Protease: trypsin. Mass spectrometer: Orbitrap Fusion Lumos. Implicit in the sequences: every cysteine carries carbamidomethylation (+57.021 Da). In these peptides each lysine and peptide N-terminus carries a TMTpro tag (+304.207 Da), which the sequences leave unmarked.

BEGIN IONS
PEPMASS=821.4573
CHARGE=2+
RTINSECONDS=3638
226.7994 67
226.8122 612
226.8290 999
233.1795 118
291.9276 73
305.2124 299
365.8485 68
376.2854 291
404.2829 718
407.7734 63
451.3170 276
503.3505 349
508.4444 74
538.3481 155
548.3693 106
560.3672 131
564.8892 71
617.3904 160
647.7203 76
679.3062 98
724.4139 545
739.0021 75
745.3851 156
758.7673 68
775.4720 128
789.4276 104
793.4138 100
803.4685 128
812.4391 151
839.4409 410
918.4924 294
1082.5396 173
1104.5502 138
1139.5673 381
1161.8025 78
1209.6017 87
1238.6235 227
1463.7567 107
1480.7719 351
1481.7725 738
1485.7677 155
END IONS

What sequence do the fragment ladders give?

The precursor's neutral mass is 1640.900 Da, given m/z 821.4573 and charge 2+.

Start at 19.018 (water plus a proton) and follow the y series from the C-terminus:
y1 451.3170: +432.2992 = K(+304.21)
y2 538.3481: +87.0311 = S
y? 724.4139: +186.0658 = possibly W, or A + D, or E + G
y? 839.4409: +115.0270 = perhaps D
y? 1082.5396: +243.0987 = possibly D + Q, or E + N, or G + W
y? 1139.5673: +57.0277 = G
y? 1238.6235: +99.0562 = V
Delta (MH+ - last y): 403.28 = V with the terminal +304.21

The b series goes from the N-terminus, and its starting value is a proton (1.007):
b1 404.2829: +403.2756 = V with the terminal +304.21
b2 503.3505: +99.0676 = V
b3 560.3672: +57.0167 = G
b4 617.3904: +57.0232 = G
b5 803.4685: +186.0781 = W
b6 918.4924: +115.0239 = perhaps D
b8 1104.5502: +186.0578 = possibly A + D, or E + G
From the final b ion to the whole peptide (MH+ minus water): 519.35 = possibly K(+304.21) + S

The steps fix VVGGW{115.0239}{186.0578}SK, where a mass stands for residues that they leave open.

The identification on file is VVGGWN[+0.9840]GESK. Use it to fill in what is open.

115.0239 = N[+0.9840] (calculated 115.027)
186.0578 = GE (calculated 186.064)
The peptide's calculated mass is 1640.902 Da.

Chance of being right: 99%
Peak identities: 404.2829 b1, 724.4139 y4, 839.4409 y5, 1139.5673 y8, 503.3505 b2, 305.2124 cleaved tag, 918.4924 b6, 376.2854 a1, 451.3170 y1, 1238.6235 y9, 1082.5396 y7, 617.3904 b4, 538.3481 y2, 812.4391 p-H2O(2+), 1104.5502 b8, 560.3672 b3, 803.4685 b5, 775.4720 a5